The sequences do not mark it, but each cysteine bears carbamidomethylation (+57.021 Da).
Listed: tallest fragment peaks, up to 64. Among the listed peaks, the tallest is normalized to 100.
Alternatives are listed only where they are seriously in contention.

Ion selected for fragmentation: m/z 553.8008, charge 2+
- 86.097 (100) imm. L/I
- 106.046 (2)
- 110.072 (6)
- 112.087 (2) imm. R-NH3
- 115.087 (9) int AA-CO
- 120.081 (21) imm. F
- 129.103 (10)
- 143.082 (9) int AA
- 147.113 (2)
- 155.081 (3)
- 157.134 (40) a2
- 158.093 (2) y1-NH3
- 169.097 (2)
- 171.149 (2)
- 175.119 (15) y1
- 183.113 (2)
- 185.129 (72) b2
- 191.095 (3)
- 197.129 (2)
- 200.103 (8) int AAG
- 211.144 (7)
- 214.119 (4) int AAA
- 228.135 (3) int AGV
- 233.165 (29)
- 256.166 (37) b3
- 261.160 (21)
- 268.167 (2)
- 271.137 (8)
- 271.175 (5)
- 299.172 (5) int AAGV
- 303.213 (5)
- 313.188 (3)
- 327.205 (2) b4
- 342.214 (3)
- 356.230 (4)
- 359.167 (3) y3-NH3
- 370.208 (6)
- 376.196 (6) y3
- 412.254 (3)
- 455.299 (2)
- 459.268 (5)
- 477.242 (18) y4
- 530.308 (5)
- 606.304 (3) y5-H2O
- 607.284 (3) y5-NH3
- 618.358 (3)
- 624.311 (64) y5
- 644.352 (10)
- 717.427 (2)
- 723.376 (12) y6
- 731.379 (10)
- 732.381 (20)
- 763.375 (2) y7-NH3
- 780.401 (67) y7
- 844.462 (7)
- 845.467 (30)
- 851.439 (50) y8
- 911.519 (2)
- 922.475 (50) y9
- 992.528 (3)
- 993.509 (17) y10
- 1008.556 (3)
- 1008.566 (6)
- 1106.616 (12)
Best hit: LAAAGVFTSNR
Estimated confidence: 99%
Molecular formula: C48H79N15O15
Theoretical neutral mass: 1105.5880 Da
Cleavages seen: 9 of 10
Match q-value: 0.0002
From protein: Arginine biosynthesis bifunctional protein ArgJ (argJ, A0ABY3ZCK8)
Protein's organism: Streptomyces rimosus
Order not fixed by the main ion series: S9-N10

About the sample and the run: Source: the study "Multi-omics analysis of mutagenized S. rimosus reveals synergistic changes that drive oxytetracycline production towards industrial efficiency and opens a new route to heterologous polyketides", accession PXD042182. Organism(s): Streptomyces rimosus subsp. rimosus. Cleavage enzyme: trypsin. Instrument | Q Exactive HF. Processing: isotope clusters collapsed and converted to charge 1; other peaks left as measured.